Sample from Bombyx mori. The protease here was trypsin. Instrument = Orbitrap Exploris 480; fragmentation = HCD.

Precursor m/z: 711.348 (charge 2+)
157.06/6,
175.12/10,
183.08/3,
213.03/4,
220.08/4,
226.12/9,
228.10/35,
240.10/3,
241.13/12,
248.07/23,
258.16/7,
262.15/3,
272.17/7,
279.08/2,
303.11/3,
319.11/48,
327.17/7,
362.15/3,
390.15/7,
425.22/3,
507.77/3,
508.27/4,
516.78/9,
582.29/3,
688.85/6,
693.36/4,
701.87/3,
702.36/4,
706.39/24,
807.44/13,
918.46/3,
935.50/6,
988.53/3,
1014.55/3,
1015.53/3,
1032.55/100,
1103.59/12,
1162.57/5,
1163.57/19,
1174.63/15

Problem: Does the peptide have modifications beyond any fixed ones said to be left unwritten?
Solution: Yes, it carries carbamidomethylation on C2.

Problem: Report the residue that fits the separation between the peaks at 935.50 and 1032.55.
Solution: The distance between the peaks is 97.05, which fits the residue mass of proline (P), 97.05.

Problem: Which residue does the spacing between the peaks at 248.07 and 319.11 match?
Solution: A residue mass of 71.04, that of alanine (A), matches the observed gap of 71.04.

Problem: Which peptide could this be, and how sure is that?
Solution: SC[+57.0215]AAPQTPALYSR
Estimated confidence: very strong
Other contenders: none close

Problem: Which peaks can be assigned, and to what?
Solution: y1 = 175.12 | a2 = 220.08 | internal-PQ = 226.12 | b2 = 248.07 | y2 = 262.15 | internal-C[+57.0215]AA = 303.11 | b3 = 319.11 | internal-PQT = 327.17 | a4 = 362.15 | b4 = 390.15 | y3 = 425.22 | y9-18(2+) = 507.77 | y9-18(2+) M+1 = 508.27 | y9(2+) = 516.78 | y6 = 706.39 | y7 = 807.44 | y8 = 935.50 | y9-18 = 1014.55 | y9-17 = 1015.53 | y9 = 1032.55 | y10 = 1103.59 | y11 = 1174.63

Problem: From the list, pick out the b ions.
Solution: b2, b3 and b4.

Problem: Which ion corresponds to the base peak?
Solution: Ion: y9. m/z: 1032.55. Corresponds to the last 9 residues (PQTPALYSR), charge 1+.

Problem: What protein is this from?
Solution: Peptidase S1 domain-containing protein (A0A8R2LZE2), residues 342 to 354.